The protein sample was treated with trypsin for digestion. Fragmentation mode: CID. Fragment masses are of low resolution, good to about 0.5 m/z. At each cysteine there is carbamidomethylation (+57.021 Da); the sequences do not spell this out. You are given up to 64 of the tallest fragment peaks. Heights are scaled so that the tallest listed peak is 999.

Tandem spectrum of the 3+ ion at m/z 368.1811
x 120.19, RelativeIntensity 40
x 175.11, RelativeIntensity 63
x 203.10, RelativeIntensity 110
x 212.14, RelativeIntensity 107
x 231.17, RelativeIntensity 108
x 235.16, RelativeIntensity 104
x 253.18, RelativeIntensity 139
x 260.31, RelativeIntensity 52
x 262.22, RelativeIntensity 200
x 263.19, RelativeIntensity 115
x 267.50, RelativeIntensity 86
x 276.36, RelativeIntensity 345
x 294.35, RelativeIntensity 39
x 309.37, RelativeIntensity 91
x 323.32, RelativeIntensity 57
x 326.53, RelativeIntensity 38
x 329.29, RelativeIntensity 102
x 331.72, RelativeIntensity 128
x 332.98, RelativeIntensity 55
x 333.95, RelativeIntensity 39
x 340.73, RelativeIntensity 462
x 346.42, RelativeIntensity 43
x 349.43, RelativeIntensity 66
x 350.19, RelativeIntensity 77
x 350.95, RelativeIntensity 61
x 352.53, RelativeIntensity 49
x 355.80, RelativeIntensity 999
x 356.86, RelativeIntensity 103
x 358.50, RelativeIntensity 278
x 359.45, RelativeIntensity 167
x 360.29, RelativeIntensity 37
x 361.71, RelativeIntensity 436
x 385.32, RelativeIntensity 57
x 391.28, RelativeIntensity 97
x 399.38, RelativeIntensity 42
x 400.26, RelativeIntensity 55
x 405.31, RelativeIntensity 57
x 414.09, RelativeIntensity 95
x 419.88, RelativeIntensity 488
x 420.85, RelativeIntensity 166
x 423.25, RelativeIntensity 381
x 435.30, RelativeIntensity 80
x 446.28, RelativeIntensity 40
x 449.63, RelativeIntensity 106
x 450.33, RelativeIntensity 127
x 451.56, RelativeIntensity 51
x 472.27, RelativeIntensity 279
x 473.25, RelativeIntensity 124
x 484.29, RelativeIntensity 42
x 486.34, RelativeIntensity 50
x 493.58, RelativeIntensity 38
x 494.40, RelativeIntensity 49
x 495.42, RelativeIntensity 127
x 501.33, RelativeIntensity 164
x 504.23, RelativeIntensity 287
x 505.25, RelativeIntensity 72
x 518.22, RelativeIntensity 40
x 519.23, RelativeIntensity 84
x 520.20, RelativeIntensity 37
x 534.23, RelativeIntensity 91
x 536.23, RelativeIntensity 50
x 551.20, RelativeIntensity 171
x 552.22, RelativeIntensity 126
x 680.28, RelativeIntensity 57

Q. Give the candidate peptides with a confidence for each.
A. GHVEGAEFTR
Match probability: 95%
Alternative assignments: none

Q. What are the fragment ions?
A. y(1) +R 175.11; b(3) +GHV 294.35; b(6) +EGA 551.20; b(8)++ +EF 414.09; y(4)-H2O 534.23; b(4)++ or y(3)++ 212.14; b(6)++ or y(2) 276.36; b(7)-H2O++ or y(6)-H2O++ 331.72; y(6)++ or b(7)++ 340.73; y(3) or b(4) 423.25; imm F 120.19

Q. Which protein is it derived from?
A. ABC transporter domain-containing protein (A0A8W8HWB8), residues 780 to 789.

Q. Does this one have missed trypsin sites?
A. Zero.